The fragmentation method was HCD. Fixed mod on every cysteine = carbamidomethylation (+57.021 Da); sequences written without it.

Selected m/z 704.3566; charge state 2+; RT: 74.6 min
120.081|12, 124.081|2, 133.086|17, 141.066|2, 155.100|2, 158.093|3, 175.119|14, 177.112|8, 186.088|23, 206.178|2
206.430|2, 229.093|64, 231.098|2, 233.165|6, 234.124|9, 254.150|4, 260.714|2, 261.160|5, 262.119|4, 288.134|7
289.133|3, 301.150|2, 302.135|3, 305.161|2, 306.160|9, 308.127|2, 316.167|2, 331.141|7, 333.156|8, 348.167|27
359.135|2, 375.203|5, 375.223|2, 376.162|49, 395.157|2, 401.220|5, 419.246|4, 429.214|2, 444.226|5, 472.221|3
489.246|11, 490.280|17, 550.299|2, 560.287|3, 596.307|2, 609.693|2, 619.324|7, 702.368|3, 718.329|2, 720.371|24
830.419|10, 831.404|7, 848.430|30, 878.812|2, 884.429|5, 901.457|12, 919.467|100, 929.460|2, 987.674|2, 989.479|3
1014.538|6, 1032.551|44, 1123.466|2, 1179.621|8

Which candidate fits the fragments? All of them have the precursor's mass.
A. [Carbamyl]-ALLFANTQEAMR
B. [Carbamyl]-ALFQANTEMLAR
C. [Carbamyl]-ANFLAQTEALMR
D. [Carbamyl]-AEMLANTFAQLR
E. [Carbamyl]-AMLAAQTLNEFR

C fits best.

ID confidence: high, 99%
Peak labels:
  175.119 y1+
  306.160 y2+
  419.246 y3+
  490.280 y4+
  619.324 y5+
  720.371 y6+
  848.430 y7+
  919.467 y8+
  1032.551 y9+
  1179.621 y10+
  229.093 b2+
  376.162 b3+
  489.246 b4+
  560.287 b5+
  989.479 b9+
  158.093 y1-NH3+
  289.133 y2-NH3+
  702.368 y6-H2O+
  830.419 y7-H2O+
  831.404 y7-NH3+
  901.457 y8-H2O+
  1014.538 y9-H2O+
  359.135 b3-NH3+
  472.221 b4-NH3+
  348.167 a3+
  231.098 TE internal
  233.165 FL-CO internal
  234.124 NF-CO internal
  261.160 FL internal
  262.119 NF internal
  301.150 AQT internal
  302.135 TEA internal
  316.167 ALM internal
  375.203 NFL internal
  120.081 imm(F)